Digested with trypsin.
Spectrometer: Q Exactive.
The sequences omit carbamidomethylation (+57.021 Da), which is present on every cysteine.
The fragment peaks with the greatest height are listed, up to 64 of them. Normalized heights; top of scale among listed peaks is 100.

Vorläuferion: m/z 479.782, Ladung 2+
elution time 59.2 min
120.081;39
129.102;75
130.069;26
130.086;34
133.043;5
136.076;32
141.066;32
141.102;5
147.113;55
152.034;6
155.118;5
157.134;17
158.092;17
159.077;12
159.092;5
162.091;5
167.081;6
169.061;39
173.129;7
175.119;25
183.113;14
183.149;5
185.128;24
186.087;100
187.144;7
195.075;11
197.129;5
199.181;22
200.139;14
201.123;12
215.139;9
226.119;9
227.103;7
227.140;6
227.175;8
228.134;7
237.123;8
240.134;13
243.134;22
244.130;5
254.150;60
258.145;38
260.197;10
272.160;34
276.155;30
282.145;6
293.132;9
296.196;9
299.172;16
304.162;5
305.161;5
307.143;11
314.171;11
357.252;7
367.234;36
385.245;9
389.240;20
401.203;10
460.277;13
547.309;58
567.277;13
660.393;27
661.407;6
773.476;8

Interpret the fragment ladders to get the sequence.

Converting the precursor at m/z 479.782 (2+) to neutral mass gives 957.549 Da.

y fragments, read from the C-terminus, starting with one water and one proton (19.018):
y1 147.113: +128.095 = K
y2 276.155: +129.042 = E
y3 389.240: +113.085 = L/I
y4 460.277: +71.037 = A
y5 547.309: +87.032 = S
y6 660.393: +113.084 = L/I
y7 773.476: +113.083 = L/I
From the final y ion to the full peptide (MH+): 185.08 = a gap (could be A + N, or G + Q, in either order)

b-ion series, N-terminus onward, starting at 1.007 (a proton):
b2 186.087: +185.080 = a gap (could be A + N, or G + Q, in either order)
b3 299.172: +113.085 = L/I

Reading, N- to C-terminus: [gap 185.080]LLSALEK (unresolved stretches are given as masses). Mass does not tell L from I, so L stands for either.

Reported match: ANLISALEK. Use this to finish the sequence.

185.080 = AN (calculated 185.080)
Total: 957.549 Da calculated, 957.549 Da from the precursor.

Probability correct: 99%
Fragment matches: 147.113 = y1, 276.155 = y2, 389.240 = y3, 460.277 = y4, 547.309 = y5, 660.393 = y6, 773.476 = y7, 186.087 = b2, 299.172 = b3, 129.102 = y1-H2O, 130.086 = y1-NH3, 258.145 = y2-H2O, 169.061 = b2-NH3, 282.145 = b3-NH3, 158.092 = a2, 254.150 = ISA-H2O internal, 272.160 = ISA internal, 314.171 = ALE internal, 385.245 = LISA internal, 401.203 = SALE internal